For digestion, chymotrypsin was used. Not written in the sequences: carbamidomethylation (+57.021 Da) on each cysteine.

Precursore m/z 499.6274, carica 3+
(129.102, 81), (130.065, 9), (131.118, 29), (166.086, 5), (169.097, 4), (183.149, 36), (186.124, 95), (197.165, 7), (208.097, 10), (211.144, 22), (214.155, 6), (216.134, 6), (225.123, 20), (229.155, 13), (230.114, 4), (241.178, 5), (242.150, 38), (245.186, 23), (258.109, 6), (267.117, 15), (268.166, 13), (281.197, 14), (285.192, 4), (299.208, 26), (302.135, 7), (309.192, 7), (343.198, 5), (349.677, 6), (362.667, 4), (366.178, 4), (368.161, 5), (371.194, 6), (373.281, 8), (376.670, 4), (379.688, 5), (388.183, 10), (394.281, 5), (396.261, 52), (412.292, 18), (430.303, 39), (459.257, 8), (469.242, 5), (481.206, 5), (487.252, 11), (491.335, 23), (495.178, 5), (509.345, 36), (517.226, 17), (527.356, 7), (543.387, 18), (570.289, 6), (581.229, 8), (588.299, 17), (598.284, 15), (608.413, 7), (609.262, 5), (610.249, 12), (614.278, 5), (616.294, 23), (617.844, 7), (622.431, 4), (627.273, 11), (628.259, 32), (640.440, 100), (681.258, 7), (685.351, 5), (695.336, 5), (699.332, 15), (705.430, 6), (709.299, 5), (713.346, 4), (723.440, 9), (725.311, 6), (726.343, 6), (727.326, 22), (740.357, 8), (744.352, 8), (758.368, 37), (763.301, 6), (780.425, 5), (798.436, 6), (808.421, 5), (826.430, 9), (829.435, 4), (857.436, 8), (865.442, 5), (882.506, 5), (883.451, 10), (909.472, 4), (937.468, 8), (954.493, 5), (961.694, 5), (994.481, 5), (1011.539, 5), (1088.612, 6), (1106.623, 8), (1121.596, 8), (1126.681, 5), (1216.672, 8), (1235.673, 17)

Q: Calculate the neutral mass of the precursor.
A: 1495.860 Da, the result of (m/z minus 1.00728) times 3.

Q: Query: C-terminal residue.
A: The residue is leucine or isoleucine (L/I).

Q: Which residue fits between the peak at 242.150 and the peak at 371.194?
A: Taking the difference yields 129.044, in agreement with glutamate (E), residue mass 129.043.

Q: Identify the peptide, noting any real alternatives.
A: IQEGSKDVPIGKLL (prob. 99%)

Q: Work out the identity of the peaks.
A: 640.440: y6 | 396.261: internal PIGK | 430.303: y4 | 242.150: b2 | 758.368: b7 | 509.345: internal PIGKL | 299.208: internal IGK | 245.186: y2 | 225.123: b2-NH3 | 543.387: y5 | 412.292: y4-H2O | 1235.673: b12-NH3 | 268.166: internal PIG | 388.183: internal GSKD | 373.281: y3 | 857.436: b8 | 740.357: b7-H2O | 937.468: b9-NH3 | 617.844: b12-H2O++ | 371.194: b3 | 214.155: a2 | 1126.681: y11 | 379.688: b7++ | 343.198: a3 | 954.493: b9